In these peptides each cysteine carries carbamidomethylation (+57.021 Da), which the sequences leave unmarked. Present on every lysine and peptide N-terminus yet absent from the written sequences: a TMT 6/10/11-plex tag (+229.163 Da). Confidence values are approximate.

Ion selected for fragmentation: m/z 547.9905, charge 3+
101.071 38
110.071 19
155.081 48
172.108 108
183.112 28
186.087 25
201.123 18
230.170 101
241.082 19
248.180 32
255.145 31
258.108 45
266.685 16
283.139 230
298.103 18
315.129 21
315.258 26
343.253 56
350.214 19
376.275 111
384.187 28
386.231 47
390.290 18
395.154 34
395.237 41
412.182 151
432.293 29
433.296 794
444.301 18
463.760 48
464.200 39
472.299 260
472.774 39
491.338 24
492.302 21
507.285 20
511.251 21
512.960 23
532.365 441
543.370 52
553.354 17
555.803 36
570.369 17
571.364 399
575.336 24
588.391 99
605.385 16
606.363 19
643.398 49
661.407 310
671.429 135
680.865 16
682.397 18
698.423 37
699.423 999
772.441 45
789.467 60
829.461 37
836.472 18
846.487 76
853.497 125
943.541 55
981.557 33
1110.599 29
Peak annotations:
- y1 +K, 376.275
- y2 +G, 433.296
- y3 +V, 532.365
- y3^2, 266.685
- y4 +E, 661.407
- y5 +Q, 789.467
- y5^2, 395.237
- y6 +G, 846.487
- y7 +P, 943.541
- b1 +I, 343.253
- b2 +E, 472.299
- b3 +V, 571.364
- b4 +Q, 699.423
- b6 +PG, 853.497
- b7 +Q, 981.557
- b8 +E, 1110.599
- y4-H2O, 643.398
- y5-NH3, 772.441
- y5-H2O^2, 386.231
- y6-NH3, 829.461
- y7-NH3^2, 463.760
- b3-H2O, 553.354
- b4-NH3, 682.397
- b6-NH3, 836.472
- a1, 315.258
- a2, 444.301
- a3, 543.370
- a4, 671.429
- PG internal, 155.081
- GQ internal, 186.087
- QE internal, 258.108
- QPG internal, 283.139
- GQE internal, 315.129
- PGQE internal, 412.182
- PGQEV internal, 511.251
- immonium Q, 101.071
- cleaved tag, 230.170
Proposed peptide: IEVQPGQEVGK 0.99
Modified residues: only the fixed ones; Calculated mass: 1640.9503 Da; Precursor mass error: -0.4 ppm; Backbone bonds with an ion: 10 of 10; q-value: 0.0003; Source protein: Acetyl-CoA hydrolase (CTHT_0015140, G0S1X1); Taxon: Chaetomium thermophilum; Residues whose order the peaks leave open: none

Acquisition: Sample source (organism): Thermochaetoides thermophila. The protease here was trypsin. The measurements used Q Exactive Plus as the mass spectrometer and HCD for fragmentation.